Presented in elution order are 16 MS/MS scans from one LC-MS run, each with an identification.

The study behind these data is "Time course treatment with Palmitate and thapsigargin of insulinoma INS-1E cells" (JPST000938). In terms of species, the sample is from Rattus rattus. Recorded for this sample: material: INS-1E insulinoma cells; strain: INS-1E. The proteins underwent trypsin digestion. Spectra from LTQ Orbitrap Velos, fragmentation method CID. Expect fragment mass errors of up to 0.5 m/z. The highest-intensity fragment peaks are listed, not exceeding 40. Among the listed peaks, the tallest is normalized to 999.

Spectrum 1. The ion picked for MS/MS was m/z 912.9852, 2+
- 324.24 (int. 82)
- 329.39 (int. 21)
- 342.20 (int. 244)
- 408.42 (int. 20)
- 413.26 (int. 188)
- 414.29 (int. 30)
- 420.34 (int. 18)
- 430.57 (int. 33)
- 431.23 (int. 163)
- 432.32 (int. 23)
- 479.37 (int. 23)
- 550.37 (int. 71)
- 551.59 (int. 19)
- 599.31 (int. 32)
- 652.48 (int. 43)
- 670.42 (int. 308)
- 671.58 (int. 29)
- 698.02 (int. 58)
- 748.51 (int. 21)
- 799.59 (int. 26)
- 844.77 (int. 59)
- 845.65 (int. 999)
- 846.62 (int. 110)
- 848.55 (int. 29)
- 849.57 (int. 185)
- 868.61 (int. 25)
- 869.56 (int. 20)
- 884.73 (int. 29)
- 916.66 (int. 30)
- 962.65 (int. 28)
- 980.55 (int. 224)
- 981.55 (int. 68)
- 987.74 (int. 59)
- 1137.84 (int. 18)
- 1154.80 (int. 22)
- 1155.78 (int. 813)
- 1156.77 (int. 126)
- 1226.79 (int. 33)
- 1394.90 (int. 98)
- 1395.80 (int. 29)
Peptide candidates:
1. (+42.01)-SETAPAAPAAAPPAEK(+304.21): 0.99
Modified residues: acetylation on the N-terminus and an iTRAQ 8-plex tag on K16
Ion assignments: 342.20: b_3-H2O, 413.26: b_4-H2O, 431.23: b_4, 432.32: b_4 isotope, 599.31: b_6, 652.48: b_7-H2O, 670.42: b_7, 671.58: b_7 isotope, 698.02: y_12++, 748.51: y_4, 845.65: y_5, 846.62: y_5 isotope, 848.55: y_15++, 916.66: y_6, 962.65: b_11-H2O, 980.55: b_11, 981.55: b_11 isotope, 987.74: y_7, 1137.84: y_9-H2O, 1155.78: y_9, 1156.77: y_9 isotope, 1226.79: y_10, 1394.90: y_12, 1395.80: y_12 isotope

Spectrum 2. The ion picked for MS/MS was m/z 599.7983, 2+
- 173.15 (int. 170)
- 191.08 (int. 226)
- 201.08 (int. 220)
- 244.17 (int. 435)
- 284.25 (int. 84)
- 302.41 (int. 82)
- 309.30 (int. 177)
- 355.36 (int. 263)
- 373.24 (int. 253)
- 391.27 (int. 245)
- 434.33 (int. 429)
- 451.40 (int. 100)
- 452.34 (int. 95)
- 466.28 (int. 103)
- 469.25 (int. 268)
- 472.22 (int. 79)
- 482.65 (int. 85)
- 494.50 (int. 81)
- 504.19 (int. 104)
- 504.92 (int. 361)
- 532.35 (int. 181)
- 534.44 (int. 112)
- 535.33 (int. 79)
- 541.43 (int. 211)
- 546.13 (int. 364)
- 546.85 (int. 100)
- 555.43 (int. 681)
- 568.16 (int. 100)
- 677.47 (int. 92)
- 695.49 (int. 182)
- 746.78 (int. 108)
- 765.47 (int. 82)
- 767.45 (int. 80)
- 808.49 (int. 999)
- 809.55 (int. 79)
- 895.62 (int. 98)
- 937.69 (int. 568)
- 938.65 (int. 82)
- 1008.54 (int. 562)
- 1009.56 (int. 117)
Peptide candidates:
1. (+304.21)-EC(+57.02)TIEATA: 0.98
Modified residues: an iTRAQ 8-plex tag on the N-terminus and carbamidomethylation on C2
Ion assignments: 173.15: y_2-H2O, 191.08: y_2, 373.24: y_4-H2O, 391.27: y_4, 434.33: b_1, 504.19: y_5, 677.47: b_3-H2O, 695.49: b_3, 765.47: y_7, 808.49: b_4, 809.55: b_4 isotope, 937.69: b_5, 938.65: b_5 isotope, 1008.54: b_6, 1009.56: b_6 isotope

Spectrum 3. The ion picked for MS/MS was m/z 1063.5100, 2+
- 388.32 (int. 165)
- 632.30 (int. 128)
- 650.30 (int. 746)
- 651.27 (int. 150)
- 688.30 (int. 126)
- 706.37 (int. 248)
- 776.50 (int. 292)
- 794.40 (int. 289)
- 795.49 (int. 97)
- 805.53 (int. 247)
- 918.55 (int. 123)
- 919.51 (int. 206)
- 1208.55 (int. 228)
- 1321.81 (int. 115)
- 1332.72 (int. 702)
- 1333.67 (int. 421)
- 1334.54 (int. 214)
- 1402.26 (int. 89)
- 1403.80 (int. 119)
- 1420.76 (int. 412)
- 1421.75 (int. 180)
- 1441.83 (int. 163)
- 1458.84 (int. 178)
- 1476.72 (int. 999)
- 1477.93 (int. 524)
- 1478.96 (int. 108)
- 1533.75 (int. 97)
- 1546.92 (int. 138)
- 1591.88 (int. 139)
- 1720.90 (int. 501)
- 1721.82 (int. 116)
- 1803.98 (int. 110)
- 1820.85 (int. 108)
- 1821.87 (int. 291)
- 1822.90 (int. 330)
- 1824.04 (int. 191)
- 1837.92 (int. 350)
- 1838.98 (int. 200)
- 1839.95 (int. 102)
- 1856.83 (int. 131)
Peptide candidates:
1. (+304.21)-TEDGSPSTELVSGASDNR: 0.90
Modified residues: an iTRAQ 8-plex tag on the N-terminus
Ion assignments: 632.30: b_3-H2O, 650.30: b_3, 651.27: b_3 isotope, 688.30: y_7-H2O, 706.37: y_7, 776.50: b_5-H2O, 794.40: b_5, 795.49: b_5 isotope, 805.53: y_8, 918.55: y_9, 1208.55: b_9, 1321.81: b_10, 1332.72: y_13, 1333.67: y_13 isotope, 1420.76: b_11, 1421.75: b_11 isotope, 1476.72: y_15, 1546.92: b_13-H2O, 1591.88: y_16, 1720.90: y_17, 1721.82: y_17 isotope, 1837.92: b_16, 1838.98: b_16 isotope

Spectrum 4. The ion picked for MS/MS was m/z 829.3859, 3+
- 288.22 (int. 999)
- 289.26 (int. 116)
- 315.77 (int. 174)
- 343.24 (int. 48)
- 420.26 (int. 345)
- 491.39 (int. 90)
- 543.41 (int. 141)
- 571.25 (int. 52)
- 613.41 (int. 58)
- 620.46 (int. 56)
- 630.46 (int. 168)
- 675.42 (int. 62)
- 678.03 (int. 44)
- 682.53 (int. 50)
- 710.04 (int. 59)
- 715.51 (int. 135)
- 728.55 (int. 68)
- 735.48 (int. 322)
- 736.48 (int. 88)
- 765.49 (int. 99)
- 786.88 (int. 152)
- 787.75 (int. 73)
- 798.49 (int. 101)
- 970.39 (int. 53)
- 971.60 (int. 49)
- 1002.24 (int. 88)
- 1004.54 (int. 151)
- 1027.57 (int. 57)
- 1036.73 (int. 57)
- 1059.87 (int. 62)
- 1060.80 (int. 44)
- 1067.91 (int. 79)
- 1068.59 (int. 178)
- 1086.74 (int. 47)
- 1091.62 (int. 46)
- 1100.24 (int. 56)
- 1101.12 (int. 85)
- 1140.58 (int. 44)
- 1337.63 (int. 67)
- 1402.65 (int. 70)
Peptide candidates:
1. (+304.21)-DAEDAM(+15.99)DAM(+15.99)DGAVLDGRELR: 0.90
Modified residues: an iTRAQ 8-plex tag on the N-terminus, oxidation on M6 and oxidation on M9
Ion assignments: 288.22: y_2, 315.77: y_5++, 420.26: b_1, 491.39: b_2, 543.41: y_10++, 613.41: y_5-NH3, 620.46: b_3, 630.46: y_5, 710.04: y_13++, 728.55: y_6-NH3, 735.48: b_4, 736.48: b_4 isotope, 765.49: b_12++, 1068.59: b_7, 1100.24: b_18++

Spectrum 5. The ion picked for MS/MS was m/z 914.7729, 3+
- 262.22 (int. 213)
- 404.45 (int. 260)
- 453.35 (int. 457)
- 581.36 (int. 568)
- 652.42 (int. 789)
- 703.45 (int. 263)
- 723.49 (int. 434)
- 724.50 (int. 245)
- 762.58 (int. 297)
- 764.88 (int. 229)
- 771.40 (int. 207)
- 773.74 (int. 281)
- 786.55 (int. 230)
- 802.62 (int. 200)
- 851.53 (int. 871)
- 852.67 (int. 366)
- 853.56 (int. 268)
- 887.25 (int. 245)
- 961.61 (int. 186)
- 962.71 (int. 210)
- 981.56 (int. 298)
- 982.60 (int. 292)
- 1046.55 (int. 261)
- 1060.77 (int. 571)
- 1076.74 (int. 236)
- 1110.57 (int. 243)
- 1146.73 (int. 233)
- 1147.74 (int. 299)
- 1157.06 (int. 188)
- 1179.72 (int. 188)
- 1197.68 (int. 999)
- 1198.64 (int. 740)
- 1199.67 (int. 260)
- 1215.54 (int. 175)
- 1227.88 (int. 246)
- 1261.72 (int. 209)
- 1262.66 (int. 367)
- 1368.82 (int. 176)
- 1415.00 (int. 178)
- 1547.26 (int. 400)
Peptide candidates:
1. (+42.01)-VEK(+304.21)EEVSGGGGGISEEEAAQYDR: 0.99
Modified residues: acetylation on the N-terminus and an iTRAQ 8-plex tag on K3
Ion assignments: 453.35: y_3, 581.36: y_4, 652.42: y_5, 703.45: b_3, 723.49: y_6, 724.50: y_6 isotope, 773.74: b_13++, 961.61: b_5, 981.56: y_8, 1060.77: b_6, 1110.57: y_9, 1147.74: b_7, 1197.68: y_10, 1198.64: y_10 isotope, 1261.72: b_9

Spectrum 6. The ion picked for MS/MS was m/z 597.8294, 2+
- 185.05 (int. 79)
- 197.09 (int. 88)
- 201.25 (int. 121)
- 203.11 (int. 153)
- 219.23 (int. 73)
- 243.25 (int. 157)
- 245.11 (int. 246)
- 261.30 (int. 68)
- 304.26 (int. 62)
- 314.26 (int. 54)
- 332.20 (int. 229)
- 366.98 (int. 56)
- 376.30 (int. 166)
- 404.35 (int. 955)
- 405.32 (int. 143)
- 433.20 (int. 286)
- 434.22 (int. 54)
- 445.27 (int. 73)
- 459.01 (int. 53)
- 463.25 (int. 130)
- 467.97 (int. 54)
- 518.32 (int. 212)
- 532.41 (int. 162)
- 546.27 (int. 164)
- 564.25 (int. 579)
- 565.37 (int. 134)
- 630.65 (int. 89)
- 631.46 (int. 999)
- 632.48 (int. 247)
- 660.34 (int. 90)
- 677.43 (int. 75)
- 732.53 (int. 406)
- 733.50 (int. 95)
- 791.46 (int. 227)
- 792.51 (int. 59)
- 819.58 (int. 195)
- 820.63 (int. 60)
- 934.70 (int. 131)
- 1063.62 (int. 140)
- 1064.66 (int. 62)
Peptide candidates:
1. (+304.21)-VNITSDEL: 0.99
Modified residues: an iTRAQ 8-plex tag on the N-terminus
Ion assignments: 243.25: y_2-H2O, 261.30: y_2, 376.30: y_3 or a_1, 404.35: b_1, 405.32: b_1 isotope, 445.27: y_4-H2O, 463.25: y_4, 518.32: b_2, 546.27: y_5-H2O, 564.25: y_5, 565.37: y_5 isotope, 631.46: b_3, 632.48: b_3 isotope, 677.43: y_6, 732.53: b_4, 733.50: b_4 isotope, 791.46: y_7, 792.51: y_7 isotope, 819.58: b_5, 820.63: b_5 isotope, 934.70: b_6, 1063.62: b_7, 1064.66: b_7 isotope

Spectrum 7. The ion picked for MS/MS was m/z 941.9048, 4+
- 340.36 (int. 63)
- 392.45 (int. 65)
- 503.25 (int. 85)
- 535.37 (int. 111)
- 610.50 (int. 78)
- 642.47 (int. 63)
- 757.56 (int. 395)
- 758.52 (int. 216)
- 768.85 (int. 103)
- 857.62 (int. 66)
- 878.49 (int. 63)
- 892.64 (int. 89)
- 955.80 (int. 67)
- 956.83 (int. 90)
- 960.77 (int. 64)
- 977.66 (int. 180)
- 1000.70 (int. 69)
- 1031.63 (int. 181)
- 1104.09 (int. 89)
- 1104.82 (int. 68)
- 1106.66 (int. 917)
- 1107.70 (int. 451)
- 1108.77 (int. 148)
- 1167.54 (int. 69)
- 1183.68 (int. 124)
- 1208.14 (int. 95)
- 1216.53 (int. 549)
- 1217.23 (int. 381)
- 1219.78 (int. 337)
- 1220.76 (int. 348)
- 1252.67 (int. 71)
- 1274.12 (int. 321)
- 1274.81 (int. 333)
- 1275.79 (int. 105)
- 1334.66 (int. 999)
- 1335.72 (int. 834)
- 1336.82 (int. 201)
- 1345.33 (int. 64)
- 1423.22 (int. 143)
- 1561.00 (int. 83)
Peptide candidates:
1. (+304.21)-SSYDYGELDPEM(+15.99)EM(+15.99)AYEGQYDAYRDQFR: 0.90
Modified residues: an iTRAQ 8-plex tag on the N-terminus, oxidation on M12 and oxidation on M14
Ion assignments: 392.45: b_1, 610.50: b_8++, 642.47: b_3, 757.56: b_4, 758.52: b_4 isotope, 892.64: a_5, 955.80: y_7, 977.66: b_6, 1106.66: b_7, 1107.70: b_7 isotope, 1167.54: y_18++, 1219.78: b_8, 1334.66: b_9, 1335.72: b_9 isotope, 1423.22: y_23++, 1561.00: b_11

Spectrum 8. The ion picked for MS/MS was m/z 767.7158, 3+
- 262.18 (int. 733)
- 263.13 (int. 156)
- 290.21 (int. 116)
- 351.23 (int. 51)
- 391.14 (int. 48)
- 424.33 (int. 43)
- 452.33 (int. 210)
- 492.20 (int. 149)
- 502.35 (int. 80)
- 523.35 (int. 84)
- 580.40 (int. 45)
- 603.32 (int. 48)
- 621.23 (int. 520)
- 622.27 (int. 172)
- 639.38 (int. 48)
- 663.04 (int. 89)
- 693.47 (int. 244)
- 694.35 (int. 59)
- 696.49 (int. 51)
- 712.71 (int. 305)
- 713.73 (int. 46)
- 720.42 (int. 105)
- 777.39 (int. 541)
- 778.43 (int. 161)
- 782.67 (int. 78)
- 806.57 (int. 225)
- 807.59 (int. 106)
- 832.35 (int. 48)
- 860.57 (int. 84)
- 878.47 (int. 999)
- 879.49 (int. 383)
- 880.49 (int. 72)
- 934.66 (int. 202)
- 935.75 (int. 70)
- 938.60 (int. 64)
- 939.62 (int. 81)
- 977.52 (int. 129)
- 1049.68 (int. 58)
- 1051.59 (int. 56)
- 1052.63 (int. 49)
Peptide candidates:
1. (+304.21)-FAGLLQDM(+15.99)QVTGVEDDSR: 0.99
Modified residues: an iTRAQ 8-plex tag on the N-terminus and oxidation on M8
Ion assignments: 262.18: y_2, 424.33: a_1, 452.33: b_1, 492.20: y_4, 523.35: b_2, 580.40: b_3, 603.32: y_5-H2O, 621.23: y_5, 622.27: y_5 isotope, 663.04: b_9++, 693.47: b_4, 694.35: b_4 isotope, 712.71: b_10++, 720.42: y_6, 777.39: y_7, 778.43: y_7 isotope, 782.67: b_12-H2O++, 806.57: b_5, 807.59: b_5 isotope, 878.47: y_8, 879.49: y_8 isotope, 934.66: b_6, 935.75: b_6 isotope, 977.52: y_9, 1049.68: b_7

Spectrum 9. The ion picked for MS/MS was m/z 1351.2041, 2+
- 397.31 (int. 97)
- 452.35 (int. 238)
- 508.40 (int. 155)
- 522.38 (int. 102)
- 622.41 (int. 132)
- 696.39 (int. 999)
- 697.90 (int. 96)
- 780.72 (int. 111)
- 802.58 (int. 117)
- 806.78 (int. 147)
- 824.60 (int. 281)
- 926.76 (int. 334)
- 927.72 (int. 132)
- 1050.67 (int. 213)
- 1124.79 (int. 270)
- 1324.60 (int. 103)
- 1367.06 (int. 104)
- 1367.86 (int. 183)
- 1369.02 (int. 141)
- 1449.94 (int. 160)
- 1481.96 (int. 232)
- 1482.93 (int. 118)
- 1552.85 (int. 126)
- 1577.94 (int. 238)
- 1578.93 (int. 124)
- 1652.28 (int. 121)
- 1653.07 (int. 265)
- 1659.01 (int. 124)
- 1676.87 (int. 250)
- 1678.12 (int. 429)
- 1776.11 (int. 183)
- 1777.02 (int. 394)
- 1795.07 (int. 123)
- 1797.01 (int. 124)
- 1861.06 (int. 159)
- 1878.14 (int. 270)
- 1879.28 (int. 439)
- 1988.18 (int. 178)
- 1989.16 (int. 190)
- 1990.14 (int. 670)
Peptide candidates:
1. (+304.21)-FEDQPEGIDLEVVTESTGK(+304.21): 0.99
Modified residues: an iTRAQ 8-plex tag on the N-terminus and an iTRAQ 8-plex tag on K19
Ion assignments: 452.35: b_1, 508.40: y_2, 696.39: b_3 or y_4, 824.60: b_4, 926.76: y_6, 927.72: y_6 isotope, 1050.67: b_6, 1124.79: y_8, 1367.06: y_10, 1481.96: y_11, 1482.93: y_11 isotope, 1577.94: b_11, 1578.93: b_11 isotope, 1652.28: y_13, 1659.01: b_12-H2O, 1676.87: b_12, 1776.11: b_13, 1861.06: y_15-NH3, 1878.14: y_15, 1988.18: b_15-H2O or y_16-H2O

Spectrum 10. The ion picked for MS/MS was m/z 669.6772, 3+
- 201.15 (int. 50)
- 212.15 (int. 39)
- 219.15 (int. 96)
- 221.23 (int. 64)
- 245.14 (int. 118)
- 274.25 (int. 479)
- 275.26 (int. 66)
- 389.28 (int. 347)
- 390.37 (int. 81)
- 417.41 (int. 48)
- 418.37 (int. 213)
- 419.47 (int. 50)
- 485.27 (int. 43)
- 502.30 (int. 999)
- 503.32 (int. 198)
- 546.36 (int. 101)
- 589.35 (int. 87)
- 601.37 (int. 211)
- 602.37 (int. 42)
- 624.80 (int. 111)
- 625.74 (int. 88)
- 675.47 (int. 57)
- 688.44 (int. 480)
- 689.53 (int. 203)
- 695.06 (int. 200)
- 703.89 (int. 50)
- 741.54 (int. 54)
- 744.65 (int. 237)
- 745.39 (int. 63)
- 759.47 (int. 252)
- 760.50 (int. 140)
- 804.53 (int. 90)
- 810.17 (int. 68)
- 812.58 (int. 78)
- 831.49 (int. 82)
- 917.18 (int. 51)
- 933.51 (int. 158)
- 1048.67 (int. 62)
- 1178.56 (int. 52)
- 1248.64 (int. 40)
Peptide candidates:
1. (+304.21)-IQEEEDEAASVLDVR: 0.99
Modified residues: an iTRAQ 8-plex tag on the N-terminus
Ion assignments: 274.25: y_2, 389.28: y_3, 418.37: b_1, 419.47: b_1 isotope, 485.27: y_4-NH3, 502.30: y_4, 503.32: y_4 isotope, 546.36: b_2, 589.35: b_7++, 601.37: y_5, 624.80: b_8++, 675.47: b_3, 688.44: y_6, 689.53: y_6 isotope, 695.06: b_10-H2O++, 703.89: b_10++, 741.54: y_7-H2O, 744.65: b_11-H2O++, 759.47: y_7, 760.50: y_7 isotope, 804.53: b_4, 810.17: b_12++, 812.58: y_8-H2O, 917.18: b_14++, 933.51: b_5, 1048.67: b_6, 1248.64: b_8

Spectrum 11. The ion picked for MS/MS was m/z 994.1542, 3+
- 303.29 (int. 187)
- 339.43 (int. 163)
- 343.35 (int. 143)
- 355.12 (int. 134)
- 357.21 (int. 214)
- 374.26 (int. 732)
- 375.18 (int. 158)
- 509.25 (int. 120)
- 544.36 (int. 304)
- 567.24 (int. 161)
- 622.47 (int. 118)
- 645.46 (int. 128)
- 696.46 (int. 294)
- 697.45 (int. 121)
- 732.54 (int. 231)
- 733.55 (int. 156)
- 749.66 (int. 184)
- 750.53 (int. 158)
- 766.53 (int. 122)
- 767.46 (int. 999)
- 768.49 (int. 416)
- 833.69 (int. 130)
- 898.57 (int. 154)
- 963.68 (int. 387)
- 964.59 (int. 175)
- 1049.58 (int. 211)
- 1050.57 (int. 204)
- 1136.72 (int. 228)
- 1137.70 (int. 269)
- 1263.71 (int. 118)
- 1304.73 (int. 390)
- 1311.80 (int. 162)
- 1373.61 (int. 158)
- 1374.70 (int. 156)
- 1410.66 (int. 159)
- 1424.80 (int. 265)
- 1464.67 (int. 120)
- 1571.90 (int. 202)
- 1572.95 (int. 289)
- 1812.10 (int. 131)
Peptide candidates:
1. (+304.21)-FDSIPVC(+57.02)TSLFGDTSDTTSTGLAQR: 0.99
Modified residues: an iTRAQ 8-plex tag on the N-terminus and carbamidomethylation on C7
Ion assignments: 303.29: y_2, 357.21: y_3-NH3, 374.26: y_3, 375.18: y_3 isotope, 544.36: y_5, 567.24: b_2, 645.46: y_6, 696.46: y_14-H2O++, 732.54: y_7, 767.46: b_4, 768.49: b_4 isotope, 833.69: y_8, 963.68: b_6, 964.59: b_6 isotope, 1049.58: y_10, 1136.72: y_11, 1311.80: b_9, 1424.80: b_10, 1571.90: b_11

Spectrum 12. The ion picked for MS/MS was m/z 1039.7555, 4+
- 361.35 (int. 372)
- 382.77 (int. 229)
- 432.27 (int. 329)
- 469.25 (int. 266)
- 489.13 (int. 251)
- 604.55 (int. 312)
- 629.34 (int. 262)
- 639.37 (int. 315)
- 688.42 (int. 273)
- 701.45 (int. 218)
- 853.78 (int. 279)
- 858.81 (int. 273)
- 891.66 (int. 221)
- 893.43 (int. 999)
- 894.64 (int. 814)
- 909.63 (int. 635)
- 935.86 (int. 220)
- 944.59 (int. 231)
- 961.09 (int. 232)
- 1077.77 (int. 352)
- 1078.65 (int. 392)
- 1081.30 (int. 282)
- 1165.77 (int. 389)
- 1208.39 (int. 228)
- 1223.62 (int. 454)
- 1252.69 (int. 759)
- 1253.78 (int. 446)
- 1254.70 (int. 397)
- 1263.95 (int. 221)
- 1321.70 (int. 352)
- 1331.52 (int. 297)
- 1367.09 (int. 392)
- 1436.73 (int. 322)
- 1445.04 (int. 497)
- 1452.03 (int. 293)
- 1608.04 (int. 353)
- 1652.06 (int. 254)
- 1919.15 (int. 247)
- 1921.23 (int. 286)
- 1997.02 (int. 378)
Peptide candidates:
1. (+304.21)-IADAFSPASVDNQLNAQLAAGNPGYNPYVEC(+57.02)QDSVR: 0.90
Modified residues: an iTRAQ 8-plex tag on the N-terminus and carbamidomethylation on C31
Ion assignments: 361.35: y_3, 382.77: y_6++, 604.55: y_5 or b_3, 891.66: b_6-H2O, 893.43: y_7, 909.63: b_6, 1077.77: b_8, 1252.69: y_10, 1253.78: y_10 isotope, 1263.95: b_10, 1919.15: b_16, 1997.02: y_18

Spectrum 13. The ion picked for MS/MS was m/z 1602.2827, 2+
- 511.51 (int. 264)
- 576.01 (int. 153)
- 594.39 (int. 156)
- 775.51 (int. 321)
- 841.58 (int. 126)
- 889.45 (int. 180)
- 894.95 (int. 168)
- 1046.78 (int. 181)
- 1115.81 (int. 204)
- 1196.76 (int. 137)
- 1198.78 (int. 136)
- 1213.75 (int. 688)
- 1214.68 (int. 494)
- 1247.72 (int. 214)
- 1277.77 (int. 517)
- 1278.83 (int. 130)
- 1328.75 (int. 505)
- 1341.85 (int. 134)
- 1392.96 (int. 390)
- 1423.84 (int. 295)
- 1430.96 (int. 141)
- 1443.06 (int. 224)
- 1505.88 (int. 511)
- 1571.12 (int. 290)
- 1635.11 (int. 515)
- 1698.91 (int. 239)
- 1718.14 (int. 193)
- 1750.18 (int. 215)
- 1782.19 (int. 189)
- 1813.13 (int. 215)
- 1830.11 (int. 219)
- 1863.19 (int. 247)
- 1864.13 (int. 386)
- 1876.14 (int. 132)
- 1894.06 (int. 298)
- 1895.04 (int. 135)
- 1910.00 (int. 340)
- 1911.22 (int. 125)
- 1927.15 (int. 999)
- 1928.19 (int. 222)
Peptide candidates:
1. (+304.21)-DTEM(+15.99)GQQSLLFQIDYPEIAEGVM(+15.99)PR: 0.90
Modified residues: an iTRAQ 8-plex tag on the N-terminus, oxidation on M4 and oxidation on M23
Ion assignments: 775.51: y_7, 1277.77: y_11, 1278.83: y_11 isotope, 1392.96: y_24++ or y_12, 1423.84: b_10, 1505.88: y_13, 1698.91: b_12, 1876.14: y_16-H2O, 1894.06: y_16, 1895.04: y_16 isotope, 1910.00: b_14-NH3, 1927.15: b_14, 1928.19: b_14 isotope

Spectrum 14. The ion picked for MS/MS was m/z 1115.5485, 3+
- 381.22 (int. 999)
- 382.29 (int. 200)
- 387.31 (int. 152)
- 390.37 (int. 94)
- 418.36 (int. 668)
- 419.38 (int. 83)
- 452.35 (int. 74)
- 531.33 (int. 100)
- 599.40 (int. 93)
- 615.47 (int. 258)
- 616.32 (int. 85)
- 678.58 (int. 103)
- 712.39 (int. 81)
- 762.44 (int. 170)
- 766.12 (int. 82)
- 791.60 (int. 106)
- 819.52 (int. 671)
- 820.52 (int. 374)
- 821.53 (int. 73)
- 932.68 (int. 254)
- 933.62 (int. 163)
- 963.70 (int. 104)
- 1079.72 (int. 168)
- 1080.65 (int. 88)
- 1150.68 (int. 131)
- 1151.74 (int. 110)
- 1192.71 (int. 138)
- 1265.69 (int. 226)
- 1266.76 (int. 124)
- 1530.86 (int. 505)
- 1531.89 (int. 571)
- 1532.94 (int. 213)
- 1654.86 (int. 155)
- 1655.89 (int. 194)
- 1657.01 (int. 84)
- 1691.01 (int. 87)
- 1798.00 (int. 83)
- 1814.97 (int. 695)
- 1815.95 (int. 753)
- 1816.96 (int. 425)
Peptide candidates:
1. (+304.21)-IIM(+15.99)IGDGATDM(+15.99)EAC(+57.02)PPADAFIGFGGNVIR: 0.99
Modified residues: an iTRAQ 8-plex tag on the N-terminus, oxidation on M3, oxidation on M11 and carbamidomethylation on C14
Ion assignments: 387.31: y_3, 390.37: a_1, 418.36: b_1, 419.38: b_1 isotope, 615.47: y_6, 616.32: y_6 isotope, 678.58: b_3, 762.44: y_7, 766.12: y_15++, 791.60: b_4, 819.52: y_8, 820.52: y_8 isotope, 932.68: y_9, 933.62: y_9 isotope, 963.70: b_6, 1079.72: y_10, 1080.65: y_10 isotope, 1150.68: y_11, 1151.74: y_11 isotope, 1192.71: b_9, 1265.69: y_12, 1266.76: y_12 isotope, 1530.86: y_15, 1531.89: y_15 isotope, 1654.86: b_13, 1655.89: b_13 isotope, 1691.01: y_16, 1814.97: b_14, 1815.95: b_14 isotope

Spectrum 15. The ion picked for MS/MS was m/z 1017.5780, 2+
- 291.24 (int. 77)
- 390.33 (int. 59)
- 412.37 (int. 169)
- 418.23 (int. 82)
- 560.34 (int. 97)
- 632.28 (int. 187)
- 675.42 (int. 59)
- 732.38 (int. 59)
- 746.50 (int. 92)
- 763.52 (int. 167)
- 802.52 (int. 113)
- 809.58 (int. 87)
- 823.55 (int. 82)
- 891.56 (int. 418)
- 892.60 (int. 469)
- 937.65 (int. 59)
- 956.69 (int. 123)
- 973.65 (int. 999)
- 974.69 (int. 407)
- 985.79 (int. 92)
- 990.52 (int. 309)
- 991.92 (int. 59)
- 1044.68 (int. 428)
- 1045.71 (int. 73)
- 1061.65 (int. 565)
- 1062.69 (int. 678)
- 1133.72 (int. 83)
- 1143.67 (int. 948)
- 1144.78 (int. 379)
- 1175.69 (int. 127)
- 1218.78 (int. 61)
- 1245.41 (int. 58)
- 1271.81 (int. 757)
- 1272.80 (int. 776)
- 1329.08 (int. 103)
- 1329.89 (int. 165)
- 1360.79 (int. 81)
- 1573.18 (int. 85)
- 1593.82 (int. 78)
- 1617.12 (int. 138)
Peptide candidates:
1. (+304.21)-IEIEAIAVQGPFTTAGL: 0.99
Modified residues: an iTRAQ 8-plex tag on the N-terminus
Ion assignments: 390.33: a_1, 418.23: b_1, 763.52: y_8, 891.56: y_9, 973.65: b_6, 974.69: b_6 isotope, 990.52: y_10, 1044.68: b_7, 1045.71: b_7 isotope, 1061.65: y_11, 1143.67: b_8, 1144.78: b_8 isotope, 1271.81: b_9, 1617.12: y_16

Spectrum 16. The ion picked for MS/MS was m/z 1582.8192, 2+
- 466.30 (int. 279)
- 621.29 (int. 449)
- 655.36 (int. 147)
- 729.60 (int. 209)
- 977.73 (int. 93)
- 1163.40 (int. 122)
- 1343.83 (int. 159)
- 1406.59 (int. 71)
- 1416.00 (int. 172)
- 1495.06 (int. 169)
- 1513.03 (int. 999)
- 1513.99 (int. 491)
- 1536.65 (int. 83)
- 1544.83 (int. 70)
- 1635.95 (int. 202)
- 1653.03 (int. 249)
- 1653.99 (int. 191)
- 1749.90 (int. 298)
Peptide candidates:
1. (+304.21)-SNDPQM(+15.99)VAENFVPPLLDAVLIDYQR: 0.90
Modified residues: an iTRAQ 8-plex tag on the N-terminus and oxidation on M6
Ion assignments: 466.30: y_3, 621.29: b_3, 977.73: y_8, 1163.40: b_8, 1406.59: b_10, 1416.00: y_12, 1495.06: y_13-H2O, 1513.03: y_13, 1513.99: y_13 isotope, 1536.65: b_11-NH3, 1635.95: b_12-NH3, 1653.03: b_12, 1653.99: b_12 isotope, 1749.90: b_13